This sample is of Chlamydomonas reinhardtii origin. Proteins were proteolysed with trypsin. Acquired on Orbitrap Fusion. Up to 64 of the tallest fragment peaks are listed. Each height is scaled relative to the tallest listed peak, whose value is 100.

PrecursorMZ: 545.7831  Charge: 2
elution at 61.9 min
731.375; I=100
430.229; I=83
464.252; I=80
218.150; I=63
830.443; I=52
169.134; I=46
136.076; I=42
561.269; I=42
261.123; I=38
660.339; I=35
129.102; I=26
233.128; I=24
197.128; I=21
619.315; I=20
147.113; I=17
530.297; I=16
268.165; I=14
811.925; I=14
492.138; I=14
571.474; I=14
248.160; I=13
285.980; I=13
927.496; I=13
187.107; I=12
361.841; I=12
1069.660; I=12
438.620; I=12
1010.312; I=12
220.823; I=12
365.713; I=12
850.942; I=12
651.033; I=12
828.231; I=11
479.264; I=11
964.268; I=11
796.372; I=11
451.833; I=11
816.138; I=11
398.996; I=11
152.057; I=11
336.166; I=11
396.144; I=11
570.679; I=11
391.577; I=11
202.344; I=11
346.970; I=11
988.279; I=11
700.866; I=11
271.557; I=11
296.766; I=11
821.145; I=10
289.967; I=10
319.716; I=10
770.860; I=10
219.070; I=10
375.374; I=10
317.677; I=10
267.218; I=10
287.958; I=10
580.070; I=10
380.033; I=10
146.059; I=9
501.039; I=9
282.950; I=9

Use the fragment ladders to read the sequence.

Neutral mass 1089.552 Da (precursor m/z 545.7831, 2+).

Series: y; read from: C-terminus; start: water plus a proton (19.018):
y1 147.113: +128.095 = K
y2 218.150: +71.037 = A
y4 430.229: +212.079 = a gap that may be D + P (this step gives no order)
y5 561.269: +131.040 = M
y6 660.339: +99.070 = V
y7 731.375: +71.036 = A
y8 830.443: +99.068 = V
y9 927.496: +97.053 = P
From the last y ion to the whole peptide (MH+): 163.06 = Y

Beginning at a proton (1.007), read the b ions from the N-terminus:
b2 261.123: +260.116 = a gap that may be L/I + M(+15.99), or P + Y (this step gives no order)
b ion 530.297: +269.174 = a gap that may be L/I + R (this step gives no order)

These singly charged ions give only part of the sequence: YPVAVM[212.079 Da]AK.

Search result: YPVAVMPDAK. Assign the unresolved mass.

212.079 Da is PD, whose residues add up to 212.080.
The peptide's calculated mass is 1089.553 Da.

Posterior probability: 0.99
Fragment annotation:
  147.11 y1
  218.15 y2
  430.23 y4
  561.27 y5
  660.34 y6
  731.38 y7
  830.44 y8
  927.50 y9
  464.25 y9++
  261.12 b2
  530.30 b5
  129.10 y1-H2O
  233.13 a2
  169.13 internal-PV-CO
  197.13 internal-PV
  268.17 internal-PVA
  136.08 Y immonium